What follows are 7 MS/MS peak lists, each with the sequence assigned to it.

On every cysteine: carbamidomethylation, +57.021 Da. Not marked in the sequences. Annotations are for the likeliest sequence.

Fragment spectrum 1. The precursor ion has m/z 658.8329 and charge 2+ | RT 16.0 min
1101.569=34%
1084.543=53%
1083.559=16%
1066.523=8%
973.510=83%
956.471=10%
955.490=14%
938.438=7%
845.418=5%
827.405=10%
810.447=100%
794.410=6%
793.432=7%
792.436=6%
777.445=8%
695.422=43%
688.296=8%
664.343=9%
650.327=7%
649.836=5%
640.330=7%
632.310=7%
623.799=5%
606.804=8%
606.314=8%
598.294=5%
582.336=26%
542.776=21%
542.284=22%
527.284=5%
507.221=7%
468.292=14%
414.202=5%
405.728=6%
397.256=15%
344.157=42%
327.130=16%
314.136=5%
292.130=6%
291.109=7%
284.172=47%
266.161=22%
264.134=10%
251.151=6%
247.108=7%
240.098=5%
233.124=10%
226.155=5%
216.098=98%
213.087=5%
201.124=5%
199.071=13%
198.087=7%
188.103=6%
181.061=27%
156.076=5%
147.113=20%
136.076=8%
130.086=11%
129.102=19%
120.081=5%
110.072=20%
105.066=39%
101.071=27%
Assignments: 147.113 y1 | 284.172 y2 | 397.256 y3 | 468.292 y4 | 582.336 y5 | 695.422 y6 | 810.447 y7 | 405.728 y7++ | 973.510 y8 | 1101.569 y9 | 216.098 b2 | 344.157 b3 | 507.221 b4 | 129.102 y1-H2O | 130.086 y1-NH3 | 266.161 y2-H2O | 792.436 y7-H2O | 1083.559 y9-H2O | 1084.543 y9-NH3 | 542.284 y9-H2O++ | 542.776 y9-NH3++ | 606.314 y10-H2O++ | 606.804 y10-NH3++ | 198.087 b2-H2O | 199.071 b2-NH3 | 327.130 b3-NH3 | 188.103 a2 | 650.327 precursor-NH3++ | 251.151 internal-LH | 264.134 internal-QY-CO | 292.130 internal-QY | 414.202 internal-DLNA | 101.071 Q immonium | 110.072 H immonium | 136.076 Y immonium
Proposed peptide: SQQYDLNALHK (0.99)
PTMs: none; Formula: C57H89N17O19; Error: -0.6 ppm; Matched intensity: 77%

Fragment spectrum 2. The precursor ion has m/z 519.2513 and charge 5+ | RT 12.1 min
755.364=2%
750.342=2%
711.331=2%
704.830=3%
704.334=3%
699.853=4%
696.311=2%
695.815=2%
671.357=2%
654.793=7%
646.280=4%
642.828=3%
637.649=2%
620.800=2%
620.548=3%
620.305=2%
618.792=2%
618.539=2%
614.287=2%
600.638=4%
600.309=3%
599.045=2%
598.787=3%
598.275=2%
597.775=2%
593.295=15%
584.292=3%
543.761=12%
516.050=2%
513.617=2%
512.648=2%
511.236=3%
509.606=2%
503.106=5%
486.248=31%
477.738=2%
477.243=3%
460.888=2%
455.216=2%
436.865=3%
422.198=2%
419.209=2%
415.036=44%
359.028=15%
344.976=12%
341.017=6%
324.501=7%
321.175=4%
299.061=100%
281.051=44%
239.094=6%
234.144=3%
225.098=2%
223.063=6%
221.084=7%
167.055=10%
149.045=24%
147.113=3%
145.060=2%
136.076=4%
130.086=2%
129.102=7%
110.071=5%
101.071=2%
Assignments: 147.113 y1 | 234.144 y2 | 321.175 y3 | 486.248 y8++ | 324.501 y8+++ | 543.761 y9++ | 593.295 y10++ | 642.828 y11++ | 699.853 y12++ | 597.775 b10++ | 654.793 b11++ | 436.865 b11+++ | 704.334 b12++ | 129.102 y1-H2O | 130.086 y1-NH3 | 477.243 y8-H2O++ | 477.738 y8-NH3++ | 584.292 y10-H2O++ | 755.364 y13-NH3++ | 225.098 b4-H2O++ | 646.280 b11-NH3++ | 695.815 b12-NH3++ | 101.071 Q immonium | 110.071 H immonium | 136.076 Y immonium | 598.275 b10++ M+1 | 696.311 b12-NH3++ M+1 | 704.830 b12++ M+1
Proposed peptide: NSHQNKGHYQNVVDVREEHSSK (0.90)
PTMs: none; Formula: C107H166N38O38; Error: -0.9 ppm; Matched intensity: 29%

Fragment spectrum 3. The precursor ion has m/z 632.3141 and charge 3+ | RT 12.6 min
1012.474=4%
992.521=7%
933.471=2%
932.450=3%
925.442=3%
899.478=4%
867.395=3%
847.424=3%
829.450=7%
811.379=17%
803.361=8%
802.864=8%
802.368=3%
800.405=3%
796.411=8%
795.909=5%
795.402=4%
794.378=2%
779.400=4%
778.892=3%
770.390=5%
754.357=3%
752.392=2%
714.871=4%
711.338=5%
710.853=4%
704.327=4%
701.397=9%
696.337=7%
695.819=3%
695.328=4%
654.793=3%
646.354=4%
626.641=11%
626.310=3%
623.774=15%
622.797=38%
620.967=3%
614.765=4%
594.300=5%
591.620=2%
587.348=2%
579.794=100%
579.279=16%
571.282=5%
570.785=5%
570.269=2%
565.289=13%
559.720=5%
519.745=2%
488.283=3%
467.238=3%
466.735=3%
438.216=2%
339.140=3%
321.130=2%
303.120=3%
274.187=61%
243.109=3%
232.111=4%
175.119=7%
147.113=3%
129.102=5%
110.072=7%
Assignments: 175.119 y1 | 274.187 y2 | 488.283 y4 | 587.348 y5 | 701.397 y6 | 829.450 y7 | 992.521 y8 | 565.289 y9++ | 714.871 y12++ | 778.892 y13++ | 847.424 y14++ | 594.300 y15+++ | 339.140 b3 | 654.793 b11++ | 704.327 b12++ | 811.379 b14++ | 770.390 y13-NH3++ | 321.130 b3-H2O | 695.328 b12-H2O++ | 695.819 b12-NH3++ | 802.368 b14-H2O++ | 802.864 b14-NH3++ | 626.310 precursor-H2O+++ | 626.641 precursor-NH3+++ | 110.072 H immonium | 779.400 y13++ M+1 | 803.361 b14-NH3++ M+1
Proposed peptide: NSHQNKGHYQNVVDVR (0.99)
PTMs: none; Formula: C79H123N29O26; Error: +0.6 ppm; Matched intensity: 42%

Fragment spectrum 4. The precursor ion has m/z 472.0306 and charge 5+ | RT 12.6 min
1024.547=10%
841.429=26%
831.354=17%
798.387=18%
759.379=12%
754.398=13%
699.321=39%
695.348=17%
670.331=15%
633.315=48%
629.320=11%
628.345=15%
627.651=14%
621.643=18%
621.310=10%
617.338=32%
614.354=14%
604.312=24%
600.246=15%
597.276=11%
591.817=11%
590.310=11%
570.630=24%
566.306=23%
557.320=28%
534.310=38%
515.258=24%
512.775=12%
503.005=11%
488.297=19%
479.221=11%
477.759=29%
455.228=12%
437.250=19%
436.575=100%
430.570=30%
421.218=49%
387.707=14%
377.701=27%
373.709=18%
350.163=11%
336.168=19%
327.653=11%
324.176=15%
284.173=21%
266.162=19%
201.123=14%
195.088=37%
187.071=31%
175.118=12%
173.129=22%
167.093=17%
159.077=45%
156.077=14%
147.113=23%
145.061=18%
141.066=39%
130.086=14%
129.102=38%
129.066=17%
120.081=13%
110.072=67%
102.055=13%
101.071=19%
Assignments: 175.118 y1 | 488.297 y4 | 617.338 y5 | 754.398 y6 | 377.701 y6++ | 841.429 y7 | 421.218 y7++ | 477.759 y8++ | 534.310 y9++ | 591.817 y10++ | 570.630 y14+++ | 604.312 y15+++ | 633.315 y16+++ | 187.071 b2 | 159.077 a2 | 101.071 Q immonium | 102.055 E immonium | 110.072 H immonium
Proposed peptide: GESGQSTNREQDLLSHEQKGR (0.99)
PTMs: none; Formula: C93H154N34O38; Error: +0.1 ppm; Matched intensity: 37%

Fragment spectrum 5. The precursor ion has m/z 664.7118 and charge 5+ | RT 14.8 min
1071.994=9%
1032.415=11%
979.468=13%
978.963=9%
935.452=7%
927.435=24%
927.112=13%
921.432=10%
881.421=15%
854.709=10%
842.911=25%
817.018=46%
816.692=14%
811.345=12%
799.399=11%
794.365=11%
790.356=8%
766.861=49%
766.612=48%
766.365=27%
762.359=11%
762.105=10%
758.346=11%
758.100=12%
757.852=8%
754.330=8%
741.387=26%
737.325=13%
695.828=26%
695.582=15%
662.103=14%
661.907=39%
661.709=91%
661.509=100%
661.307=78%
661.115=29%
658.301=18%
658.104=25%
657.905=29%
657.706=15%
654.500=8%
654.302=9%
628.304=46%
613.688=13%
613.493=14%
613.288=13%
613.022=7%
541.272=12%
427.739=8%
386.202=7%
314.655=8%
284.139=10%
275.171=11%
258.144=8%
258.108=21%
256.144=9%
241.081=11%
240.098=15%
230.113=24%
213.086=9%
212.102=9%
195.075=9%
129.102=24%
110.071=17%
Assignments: 275.171 y2 | 541.272 y4 | 628.304 y5 | 314.655 y5++ | 741.387 y6 | 427.739 y7++ | 799.399 y13++ | 842.911 y14++ | 935.452 y16++ | 978.963 y17++ | 1071.994 y19++ | 881.421 y24+++ | 613.288 y27^5 | 258.108 b2 | 754.330 b14++ | 129.102 y1-H2O | 258.144 y2-NH3 | 386.202 y3-H2O | 240.098 b2-H2O | 241.081 b2-NH3 | 1032.415 b9-NH3 | 230.113 a2 | 661.115 precursor-H2O^5 | 661.307 precursor-NH3^5 | 110.071 H immonium | 613.493 y27^5 M+1 | 613.688 y27^5 M+2 | 661.509 precursor-NH3^5 M+1 | 661.709 precursor-NH3^5 M+2 | 661.907 precursor-NH3^5 M+3 | 979.468 y17++ M+1
Proposed peptide: QEPWHGENAKGESGQSTNREQDLLSHEQK (0.99)
PTMs: none; Formula: C137H211N45O52; Error: -0.7 ppm; Matched intensity: 57%

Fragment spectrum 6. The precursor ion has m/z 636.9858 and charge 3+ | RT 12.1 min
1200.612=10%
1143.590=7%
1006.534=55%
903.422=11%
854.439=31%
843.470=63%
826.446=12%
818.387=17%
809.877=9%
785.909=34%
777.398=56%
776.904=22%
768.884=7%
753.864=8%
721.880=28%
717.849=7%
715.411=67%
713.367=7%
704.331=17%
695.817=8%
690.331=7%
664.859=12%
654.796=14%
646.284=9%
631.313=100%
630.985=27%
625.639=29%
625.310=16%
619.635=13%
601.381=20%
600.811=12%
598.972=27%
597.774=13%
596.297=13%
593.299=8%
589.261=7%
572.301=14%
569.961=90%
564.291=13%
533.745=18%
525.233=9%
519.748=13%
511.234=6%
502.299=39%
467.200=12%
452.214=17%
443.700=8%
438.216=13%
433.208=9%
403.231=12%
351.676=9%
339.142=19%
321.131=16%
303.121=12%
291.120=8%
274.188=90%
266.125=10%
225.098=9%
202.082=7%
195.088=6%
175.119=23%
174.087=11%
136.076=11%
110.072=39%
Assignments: 175.119 y1 | 274.188 y2 | 403.231 y3 | 502.299 y4 | 715.411 y6 | 843.470 y7 | 1006.534 y8 | 1143.590 y9 | 572.301 y9++ | 1200.612 y10 | 600.811 y10++ | 664.859 y11++ | 721.880 y12++ | 785.909 y13++ | 854.439 y14++ | 569.961 y14+++ | 598.972 y15+++ | 202.082 b2 | 339.142 b3 | 467.200 b4 | 903.422 b8 | 452.214 b8++ | 533.745 b9++ | 597.774 b10++ | 654.796 b11++ | 704.331 b12++ | 753.864 b13++ | 818.387 b14++ | 826.446 y7-NH3 | 713.367 y12-NH3++ | 776.904 y13-H2O++ | 777.398 y13-NH3++ | 321.131 b3-H2O | 225.098 b4-H2O++ | 443.700 b8-NH3++ | 525.233 b9-NH3++ | 589.261 b10-NH3++ | 646.284 b11-NH3++ | 695.817 b12-NH3++ | 809.877 b14-NH3++ | 174.087 a2 | 630.985 precursor-H2O+++ | 631.313 precursor-NH3+++ | 195.088 internal-GH | 266.125 internal-HQ | 110.072 H immonium | 136.076 Y immonium
Proposed peptide: NSHQNKGHYQNVVEVR (0.99)
PTMs: none; Formula: C80H125N29O26; Error: +0.3 ppm; Matched intensity: 85%

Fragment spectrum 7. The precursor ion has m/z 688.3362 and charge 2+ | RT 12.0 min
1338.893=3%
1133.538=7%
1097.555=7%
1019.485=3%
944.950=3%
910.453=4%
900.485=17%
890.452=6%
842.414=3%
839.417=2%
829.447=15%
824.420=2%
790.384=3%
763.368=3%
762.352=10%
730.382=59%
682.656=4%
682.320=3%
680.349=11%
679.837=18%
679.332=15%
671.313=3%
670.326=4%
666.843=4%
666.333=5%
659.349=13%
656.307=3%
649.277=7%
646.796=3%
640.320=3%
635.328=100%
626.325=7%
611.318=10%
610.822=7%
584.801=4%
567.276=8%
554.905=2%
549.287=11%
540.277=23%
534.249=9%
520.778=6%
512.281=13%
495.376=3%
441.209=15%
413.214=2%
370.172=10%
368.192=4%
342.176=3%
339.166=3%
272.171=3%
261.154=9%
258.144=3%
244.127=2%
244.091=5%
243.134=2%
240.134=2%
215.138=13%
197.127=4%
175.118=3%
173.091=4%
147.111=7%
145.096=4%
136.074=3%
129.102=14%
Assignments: 147.111 y1 | 261.154 y2 | 534.249 y5 | 649.277 y6 | 762.352 y7 | 890.452 y8 | 1019.485 y9 | 1133.538 y10 | 567.276 y10++ | 243.134 b2 | 842.414 b7 | 129.102 y1-H2O | 244.127 y2-NH3 | 339.166 b3-H2O | 824.420 b7-H2O | 215.138 a2 | 679.332 precursor-H2O++ | 679.837 precursor-H2O++ M+1
Proposed peptide: EINEKIDGSENK (0.99)
PTMs: none; Formula: C56H94N16O24; Error: -3.5 ppm; Matched intensity: 25%

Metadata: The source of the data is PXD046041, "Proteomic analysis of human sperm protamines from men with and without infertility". The sample was obtained from Homo sapiens. The study assesses protamine isoforms and post-translational modifications in human sperm to find how they differ in infertile men with reduced sperm motility or low sperm count. Sperm from fertile normozoospermic men, infertile asthenozoospermic men and infertile oligoasthenoteratozoospermic men were analysed by top-down and bottom-up LC-MS. These bottom-up runs digest gel-isolated protamine bands with trypsin, chymotrypsin or elastase. Enzymatic digestion was performed using trypsin. MS used: Orbitrap Fusion Lumos.